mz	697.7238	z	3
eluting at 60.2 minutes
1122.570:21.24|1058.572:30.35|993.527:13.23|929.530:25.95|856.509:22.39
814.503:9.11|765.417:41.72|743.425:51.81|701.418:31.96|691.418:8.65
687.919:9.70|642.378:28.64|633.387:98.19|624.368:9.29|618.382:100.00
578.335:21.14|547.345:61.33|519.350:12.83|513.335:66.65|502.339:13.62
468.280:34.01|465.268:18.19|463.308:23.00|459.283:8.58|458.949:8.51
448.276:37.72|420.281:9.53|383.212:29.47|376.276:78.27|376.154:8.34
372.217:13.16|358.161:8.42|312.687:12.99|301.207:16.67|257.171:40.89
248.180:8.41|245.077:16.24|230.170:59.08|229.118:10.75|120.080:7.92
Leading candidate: (tmt)-AFVAM(ox)LDELLTEHK(tmt) - high, 99%
Modified residues: a TMT 6/10/11-plex tag on the N-terminus, oxidation on M5 and a TMT 6/10/11-plex tag on K14
Molecular formula: C89[13C]8H157N19[15N]2O27S
Bond coverage: 12 of 13
Taxon: Rattus norvegicus
Neutral mass: 2090.150 Da
Order not shown by the fragments: L6-D7
Fragment assignments: 120.080 -> Imm-F, 229.118 -> internal LD, 230.170 -> whole tag, 245.077 -> internal DE, 257.171 -> y2^2+, 301.207 -> b1, 312.687 -> y3-H2O^2+, 358.161 -> internal LDE, 372.217 -> y4^2+, 376.154 -> internal M(ox)LD, 376.276 -> y1, 420.281 -> a2, 448.276 -> b2, 513.335 -> y2, 519.350 -> a3, 547.345 -> b3, 618.382 -> b4, 624.368 -> y3-H2O, 642.378 -> y3, 701.418 -> b5-CH4SO, 743.425 -> y4, 765.417 -> b5, 814.503 -> b6-CH4SO, 856.509 -> y5, 929.530 -> b7-CH4SO, 993.527 -> b7, 1058.572 -> b8-CH4SO, 1122.570 -> b8

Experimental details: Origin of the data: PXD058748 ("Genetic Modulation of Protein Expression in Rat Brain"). Taxon: Rattus norvegicus. Recorded for this sample: material: whole brain. The sample was digested using trypsin. Setup: Orbitrap Fusion, HCD.